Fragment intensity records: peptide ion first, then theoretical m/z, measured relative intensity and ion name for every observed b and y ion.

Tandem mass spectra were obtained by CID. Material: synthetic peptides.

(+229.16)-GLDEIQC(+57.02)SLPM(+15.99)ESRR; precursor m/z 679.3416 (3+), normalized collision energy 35
515.303 = 60 = b(3); 644.345 = 100 = b(4); 696.840 = 20 = y(11)++; 757.429 = 20 = b(5)
761.361 = 40 = y(12)++; 931.453 = 20 = b(14)++

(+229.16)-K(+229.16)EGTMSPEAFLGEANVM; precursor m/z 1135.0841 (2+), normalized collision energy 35
587.428 = 9 = b(1); 620.271 = 1 = y(6); 659.857 = 24 = b(8)++; 695.376 = 43 = b(9)++
716.471 = 10 = b(2); 733.355 = 2 = y(7); 768.910 = 67 = b(10)++; 773.492 = 2 = b(3)
825.452 = 36 = b(11)++; 853.963 = 33 = b(12)++; 874.540 = 7 = b(4); 880.423 = 2 = y(8)
918.484 = 57 = b(13)++; 951.460 = 1 = y(9); 954.003 = 39 = b(14)++; 1005.580 = 18 = b(5)
1011.024 = 100 = b(15)++; 1060.559 = 75 = b(16)++; 1080.503 = 1 = y(10); 1092.612 = 33 = b(6)
1177.556 = 6 = y(11); 1264.588 = 2 = y(12); 1318.708 = 20 = b(8); 1389.745 = 22 = b(9)
1536.813 = 24 = b(10); 1553.697 = 1 = y(15); 1649.897 = 22 = b(11); 1706.919 = 3 = b(12)
1835.961 = 3 = b(13); 1906.998 = 2 = b(14)

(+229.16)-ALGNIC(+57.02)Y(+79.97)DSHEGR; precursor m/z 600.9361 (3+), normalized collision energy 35
175.119 = 4 = y(1); 232.140 = 10 = y(2); 249.625 = 4 = y(4)++; 293.141 = 11 = y(5)++
301.207 = 5 = b(1); 350.654 = 4 = y(6)++; 361.183 = 14 = y(3); 414.291 = 6 = b(2)
471.313 = 8 = b(3); 472.169 = 20 = y(7)++; 498.242 = 14 = y(4); 552.184 = 41 = y(8)++
585.356 = 100 = b(4); 665.748 = 2 = y(10)++; 694.258 = 3 = y(11)++; 698.440 = 48 = b(5)
700.301 = 25 = y(6); 720.813 = 7 = b(10)++; 750.800 = 2 = y(12)++; 785.334 = 25 = b(11)++
813.845 = 13 = b(12)++; 858.471 = 9 = b(6); 943.331 = 26 = y(7); 1101.500 = 3 = b(7)
1103.361 = 13 = y(8); 1216.445 = 5 = y(9); 1303.559 = 1 = b(9)

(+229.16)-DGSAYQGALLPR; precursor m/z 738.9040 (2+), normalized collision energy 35
272.172 = 20 = y(2); 345.197 = 49 = b(1); 385.256 = 14 = y(3); 402.219 = 13 = b(2)
459.264 = 1 = y(8)++; 489.251 = 34 = b(3); 498.340 = 11 = y(4); 538.298 = 2 = y(10)++
560.288 = 44 = b(4); 566.809 = 1 = y(11)++; 569.377 = 9 = y(5); 626.398 = 40 = y(6)
723.351 = 47 = b(5); 754.457 = 24 = y(7); 851.410 = 37 = b(6); 908.431 = 20 = b(7)
917.520 = 41 = y(8); 979.468 = 71 = b(8); 988.557 = 32 = y(9); 1075.589 = 18 = y(10)
1092.552 = 75 = b(9); 1132.611 = 100 = y(11); 1205.636 = 67 = b(10); 1302.689 = 7 = b(11)

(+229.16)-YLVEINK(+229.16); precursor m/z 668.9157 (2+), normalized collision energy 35
366.726 = 3 = y(4)++; 376.276 = 22 = y(1); 393.234 = 62 = b(1); 416.260 = 3 = y(5)++
490.319 = 55 = y(2); 506.318 = 80 = b(2); 603.403 = 100 = y(3); 605.386 = 74 = b(3)
732.445 = 84 = y(4); 734.429 = 86 = b(4); 831.514 = 75 = y(5); 847.513 = 41 = b(5)
944.598 = 71 = y(6); 961.556 = 15 = b(6)

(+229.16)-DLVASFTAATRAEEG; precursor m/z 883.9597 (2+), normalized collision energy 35
345.197 = 49 = b(1); 367.177 = 3 = y(7)++; 402.696 = 6 = y(8)++; 453.220 = 2 = y(9)++
458.281 = 40 = b(2); 557.350 = 49 = b(3); 561.263 = 6 = y(5); 570.270 = 3 = y(11)++
605.789 = 23 = y(12)++; 628.387 = 37 = b(4); 655.323 = 8 = y(13)++; 662.310 = 11 = y(6)
681.883 = 51 = b(11)++; 711.865 = 63 = y(14)++; 715.419 = 88 = b(5); 717.401 = 12 = b(12)++
733.348 = 20 = y(7); 781.922 = 57 = b(13)++; 804.385 = 25 = y(8); 846.444 = 100 = b(14)++
862.487 = 43 = b(6); 905.432 = 20 = y(9); 963.535 = 15 = b(7); 1034.572 = 12 = b(8)
1052.501 = 25 = y(10); 1105.609 = 14 = b(9); 1139.533 = 43 = y(11); 1206.657 = 8 = b(10)
1210.570 = 77 = y(12); 1309.638 = 31 = y(13); 1422.722 = 28 = y(14)

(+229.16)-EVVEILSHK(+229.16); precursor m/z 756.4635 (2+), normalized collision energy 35
359.213 = 26 = b(1); 376.276 = 66 = y(1); 458.281 = 100 = b(2); 478.292 = 2 = y(6)++
513.335 = 26 = y(2); 527.827 = 2 = y(7)++; 557.350 = 22 = b(3); 577.361 = 15 = y(8)++
600.367 = 46 = y(3); 686.392 = 45 = b(4); 713.451 = 37 = y(4); 799.476 = 41 = b(5)
826.535 = 25 = y(5); 912.560 = 35 = b(6); 955.577 = 26 = y(6); 999.592 = 19 = b(7)
1054.646 = 52 = y(7); 1136.651 = 13 = b(8); 1153.714 = 24 = y(8)

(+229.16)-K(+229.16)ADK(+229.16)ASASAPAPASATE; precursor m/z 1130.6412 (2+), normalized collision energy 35
478.214 = 1 = y(5); 575.267 = 31 = y(6); 587.428 = 12 = b(1); 646.304 = 4 = y(7)
658.465 = 4 = b(2); 723.948 = 24 = b(8)++; 743.357 = 26 = y(8); 744.399 = 12 = y(14)++
759.466 = 50 = b(9)++; 773.492 = 68 = b(3); 801.912 = 2 = y(15)++; 807.993 = 18 = b(10)++
814.394 = 8 = y(9); 843.511 = 100 = b(11)++; 892.038 = 4 = b(12)++; 901.426 = 3 = y(10)
927.556 = 45 = b(13)++; 971.072 = 30 = b(14)++; 972.463 = 3 = y(11); 1006.591 = 37 = b(15)++
1057.115 = 34 = b(16)++; 1059.495 = 4 = y(12); 1130.532 = 1 = y(13); 1201.787 = 14 = b(5)
1288.819 = 10 = b(6); 1359.856 = 17 = b(7); 1446.888 = 21 = b(8); 1487.790 = 37 = y(14)
1517.925 = 61 = b(9); 1602.817 = 3 = y(15); 1614.978 = 2 = b(10); 1673.854 = 3 = y(16)
1686.015 = 32 = b(11)

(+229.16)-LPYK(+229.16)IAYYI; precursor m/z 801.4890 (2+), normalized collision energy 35
295.165 = 1 = y(2); 343.254 = 26 = b(1); 458.229 = 3 = y(3); 480.818 = 10 = b(4)++
529.266 = 3 = y(4); 537.360 = 21 = b(5)++; 572.878 = 63 = b(6)++; 603.370 = 2 = b(3)
630.365 = 12 = y(8)++; 642.350 = 6 = y(5); 654.410 = 100 = b(7)++; 735.942 = 44 = b(8)++
960.628 = 2 = b(4); 999.608 = 3 = y(6); 1073.712 = 2 = b(5); 1144.749 = 4 = b(6)
1162.671 = 2 = y(7); 1259.724 = 63 = y(8); 1307.813 = 2 = b(7)

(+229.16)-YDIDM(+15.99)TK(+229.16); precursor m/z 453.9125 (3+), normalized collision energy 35
312.683 = 60 = y(3)++; 370.197 = 50 = y(4)++; 376.276 = 100 = y(1); 426.739 = 95 = y(5)++
477.323 = 80 = y(2); 484.252 = 50 = y(6)++; 508.260 = 40 = b(2); 621.345 = 60 = b(3)
624.359 = 10 = y(3); 736.371 = 55 = b(4)

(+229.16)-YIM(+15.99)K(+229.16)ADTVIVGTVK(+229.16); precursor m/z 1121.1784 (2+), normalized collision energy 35
376.276 = 62 = y(1); 472.821 = 50 = y(7)++; 475.344 = 12 = y(2); 576.392 = 12 = y(3)
633.413 = 50 = y(4); 732.482 = 25 = y(5); 755.441 = 12 = b(9)++; 804.975 = 12 = b(10)++
845.566 = 38 = y(6); 933.544 = 25 = b(13)++; 944.634 = 38 = y(7); 1010.611 = 50 = b(4)
1045.682 = 100 = y(8); 1081.648 = 50 = b(5); 1160.709 = 12 = y(9); 1196.675 = 50 = b(6)
1231.746 = 12 = y(10); 1297.723 = 12 = b(7); 1396.791 = 12 = b(8); 1509.875 = 12 = b(9)
1608.943 = 25 = b(10); 1866.081 = 12 = b(13)

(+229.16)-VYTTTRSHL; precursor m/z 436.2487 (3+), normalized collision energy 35
132.102 = 2 = y(1); 307.174 = 1 = y(5)++; 329.239 = 4 = b(1); 356.193 = 2 = y(3)
357.698 = 4 = y(6)++; 408.222 = 5 = y(7)++; 476.277 = 5 = b(6)++; 489.754 = 2 = y(8)++
492.302 = 7 = b(2); 512.294 = 2 = y(4); 519.793 = 9 = b(7)++; 588.322 = 100 = b(8)++
593.350 = 4 = b(3); 613.342 = 5 = y(5); 714.389 = 3 = y(6)